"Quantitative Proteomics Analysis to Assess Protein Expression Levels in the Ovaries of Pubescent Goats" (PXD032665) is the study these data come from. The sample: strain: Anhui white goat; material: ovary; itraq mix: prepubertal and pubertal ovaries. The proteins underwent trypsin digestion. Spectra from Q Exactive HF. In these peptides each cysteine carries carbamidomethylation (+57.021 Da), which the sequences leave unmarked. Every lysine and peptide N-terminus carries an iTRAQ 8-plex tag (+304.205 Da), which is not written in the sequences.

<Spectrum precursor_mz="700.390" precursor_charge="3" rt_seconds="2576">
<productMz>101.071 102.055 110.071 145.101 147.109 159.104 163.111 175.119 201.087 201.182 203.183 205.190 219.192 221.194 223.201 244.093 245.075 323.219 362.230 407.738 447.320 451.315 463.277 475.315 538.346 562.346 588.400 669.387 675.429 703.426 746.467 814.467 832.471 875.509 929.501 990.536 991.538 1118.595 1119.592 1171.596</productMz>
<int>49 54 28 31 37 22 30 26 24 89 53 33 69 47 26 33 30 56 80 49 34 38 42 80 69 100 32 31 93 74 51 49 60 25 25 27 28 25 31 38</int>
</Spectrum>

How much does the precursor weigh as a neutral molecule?
Result 2098.148 Da; calc: (m/z − 1.00728) × 3.

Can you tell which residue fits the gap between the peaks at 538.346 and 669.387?
Spacing 131.041 -> methionine (M), residue mass 131.040.

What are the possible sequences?
GTVLAEDQLAQMSK [99%]

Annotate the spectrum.
101.07 → imm(Q)
102.06 → imm(E)
362.23 → b_1
451.32 → y_1
463.28 → b_2
538.35 → y_2
562.35 → b_3
669.39 → y_3
675.43 → b_4
746.47 → b_5
875.51 → b_6
990.54 → b_7
991.54 → b_7+i
1118.60 → b_8
1119.59 → b_8+i